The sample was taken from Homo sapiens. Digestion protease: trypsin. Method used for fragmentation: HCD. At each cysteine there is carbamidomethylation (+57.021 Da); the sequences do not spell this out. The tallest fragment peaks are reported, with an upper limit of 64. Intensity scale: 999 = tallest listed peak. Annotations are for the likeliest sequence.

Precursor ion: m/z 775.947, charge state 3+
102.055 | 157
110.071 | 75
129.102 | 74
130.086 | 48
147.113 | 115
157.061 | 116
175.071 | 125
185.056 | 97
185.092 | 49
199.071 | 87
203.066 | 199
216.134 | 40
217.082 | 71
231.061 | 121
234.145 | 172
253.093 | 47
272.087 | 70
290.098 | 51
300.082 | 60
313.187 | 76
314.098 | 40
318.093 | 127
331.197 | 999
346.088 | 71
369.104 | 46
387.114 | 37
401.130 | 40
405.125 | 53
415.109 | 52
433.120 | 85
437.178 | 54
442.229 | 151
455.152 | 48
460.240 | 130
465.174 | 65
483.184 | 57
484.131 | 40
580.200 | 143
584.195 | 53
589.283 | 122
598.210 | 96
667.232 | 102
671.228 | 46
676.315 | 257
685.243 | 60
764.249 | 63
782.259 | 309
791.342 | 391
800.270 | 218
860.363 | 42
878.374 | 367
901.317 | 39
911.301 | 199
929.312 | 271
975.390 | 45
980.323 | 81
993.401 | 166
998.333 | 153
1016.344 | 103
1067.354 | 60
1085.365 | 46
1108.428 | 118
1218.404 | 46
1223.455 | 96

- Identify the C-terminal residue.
  Residue: lysine (K).

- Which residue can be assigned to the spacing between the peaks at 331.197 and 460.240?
  A residue mass of 129.043, that of glutamate (E), matches the observed gap of 129.043.

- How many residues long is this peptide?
  Its length is 21 residues.

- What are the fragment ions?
  y1+	147.113
y2+	234.145
y3+	331.197
y4+	460.240
y5+	589.283
y6+	676.315
y7+	791.342
y8+	878.374
y9+	993.401
y10+	1108.428
y11+	1223.455
b2+	217.082
b4+	483.184
b5+	598.210
b6+	685.243
b7+	800.270
b8+	929.312
b9+	1016.344
b11+	1218.404
y1-H2O+	129.102
y1-NH3+	130.086
y2-H2O+	216.134
y3-H2O+	313.187
y4-H2O+	442.229
y8-H2O+	860.363
y9-H2O+	975.390
b2-H2O+	199.071
b4-H2O+	465.174
b5-H2O+	580.200
b6-H2O+	667.232
b7-H2O+	782.259
b8-H2O+	911.301
b10-H2O+	1085.365
a1+	102.055
a8+	901.317
internal SS-H2O	157.061
internal SS	175.071
internal DS-H2O	185.056
internal PS	185.092
internal DS	203.066
internal DD	231.061
internal HD	253.093
internal SSD-H2O	272.087
internal SSD	290.098
internal DSD-H2O	300.082
internal DSD	318.093
internal DDD	346.088
internal SSDD	405.125
internal SDDD	433.120
internal HDSD	455.152
Imm-H	110.071

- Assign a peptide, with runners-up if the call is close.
  ESEHDSDESSDDDSDSEEPSK
Est. probability: 99%

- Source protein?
  Receptor-type tyrosine-protein phosphatase C (PTPRC, P08575), residues 996 to 1016.

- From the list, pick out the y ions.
  y1, y2, y3, y4, y5, y6, y7, y8, y9, y10 and y11.

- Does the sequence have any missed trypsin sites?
  No.

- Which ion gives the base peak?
  That peak, m/z 331.197, is y3+: the last 3 residues (PSK), charge 1+.